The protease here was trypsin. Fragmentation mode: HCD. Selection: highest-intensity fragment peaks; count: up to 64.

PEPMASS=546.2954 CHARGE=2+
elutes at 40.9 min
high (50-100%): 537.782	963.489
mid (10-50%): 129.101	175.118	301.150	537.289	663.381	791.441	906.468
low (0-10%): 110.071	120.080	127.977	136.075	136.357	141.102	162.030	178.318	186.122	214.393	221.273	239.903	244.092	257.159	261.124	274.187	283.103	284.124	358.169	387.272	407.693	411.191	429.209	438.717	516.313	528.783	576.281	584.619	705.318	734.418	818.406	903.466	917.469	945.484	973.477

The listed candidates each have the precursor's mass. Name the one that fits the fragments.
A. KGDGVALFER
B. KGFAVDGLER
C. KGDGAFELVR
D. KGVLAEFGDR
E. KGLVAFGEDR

Answer: C
Series b and y, matched ions: 9 for A, 5 for B, 17 for C, 5 for D and 5 for E.

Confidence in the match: confident
Ion assignments: F immonium (120.080); y1+ (175.118); b2+ (186.122); internal DGA (244.092); y2-NH3+ (257.159); y2+ (274.187); b3-NH3+ (284.124); b3+ (301.150); b4+ (358.169); y3+ (387.272); b5+ (429.209); y4+ (516.313); p-H2O++ (537.289); p-NH3++ (537.782); b6+ (576.281); y5+ (663.381); b7+ (705.318); y6+ (734.418); y7+ (791.441); b8+ (818.406); y8+ (906.468); b9+ (917.469); y9-H2O+ (945.484); y9+ (963.489)